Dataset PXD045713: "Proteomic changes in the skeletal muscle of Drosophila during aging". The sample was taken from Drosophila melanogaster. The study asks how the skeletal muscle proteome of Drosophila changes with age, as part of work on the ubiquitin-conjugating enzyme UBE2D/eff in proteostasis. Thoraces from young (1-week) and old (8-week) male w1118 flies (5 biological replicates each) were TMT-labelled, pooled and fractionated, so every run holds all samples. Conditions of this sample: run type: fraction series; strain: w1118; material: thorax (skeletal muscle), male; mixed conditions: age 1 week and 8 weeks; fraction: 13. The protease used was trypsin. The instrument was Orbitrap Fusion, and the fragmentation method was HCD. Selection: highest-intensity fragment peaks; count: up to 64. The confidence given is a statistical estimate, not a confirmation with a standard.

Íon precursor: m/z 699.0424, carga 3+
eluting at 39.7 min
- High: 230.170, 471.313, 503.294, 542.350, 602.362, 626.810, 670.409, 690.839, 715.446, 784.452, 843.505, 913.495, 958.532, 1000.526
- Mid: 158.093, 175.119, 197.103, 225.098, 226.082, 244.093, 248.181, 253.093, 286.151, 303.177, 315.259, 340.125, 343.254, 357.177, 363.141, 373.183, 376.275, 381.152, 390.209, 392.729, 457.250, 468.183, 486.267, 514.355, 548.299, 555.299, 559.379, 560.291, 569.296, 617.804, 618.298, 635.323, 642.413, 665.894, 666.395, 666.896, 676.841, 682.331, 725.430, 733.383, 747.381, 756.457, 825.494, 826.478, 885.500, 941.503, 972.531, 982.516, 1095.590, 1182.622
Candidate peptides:
#1 [TMT6plex]-LQAQNESHDQIVLSGAR - 99%
Molecular formula: C85[13C]4H148N27[15N]O30
Calculated monoisotopic mass: 2094.1021 Da
Precursor error: +1.6 ppm
Intensity explained: 90%
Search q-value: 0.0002
Protein's organism: Drosophila melanogaster
Observed mass: 2094.105 Da
Order not shown by the fragments: G15-A16
Marked peaks: 175.119 = y1 +R; 303.177 = y3 +GA; 390.209 = y4 +S; 503.294 = y5 +L; 602.362 = y6 +V; 715.446 = y7 +I; 843.505 = y8 +Q; 958.532 = y9 +D; 1095.590 = y10 +H; 548.299 = y10(2+); 1182.622 = y11 +S; 343.254 = b1 +[TMT6plex]-L; 471.313 = b2 +Q; 542.350 = b3 +A; 670.409 = b4 +Q; 784.452 = b5 +N; 913.495 = b6 +E; 1000.526 = b7 +S; 569.296 = b8(2+) +H; 626.810 = b9(2+) +D; 690.839 = b10(2+) +Q; 747.381 = b11(2+) +I; 158.093 = y1-NH3; 286.151 = y3-NH3; 373.183 = y4-NH3; 486.267 = y5-NH3; 825.494 = y8-H2O; 826.478 = y8-NH3; 941.503 = y9-NH3; 982.516 = b7-H2O; 560.291 = b8-H2O(2+); 617.804 = b9-H2O(2+); 618.298 = b9-NH3(2+); 682.331 = b10-NH3(2+); 315.259 = a1; 514.355 = a3; 642.413 = a4; 756.457 = a5; 885.500 = a6; 972.531 = a7; 197.103 = int SH-CO; 225.098 = int SH; 226.082 = int NE-H2O; 244.093 = int NE; 253.093 = int HD; 340.125 = int SHD; 357.177 = int DQI; 381.152 = int HDQ; 468.183 = int NESH; 230.170 = tag ion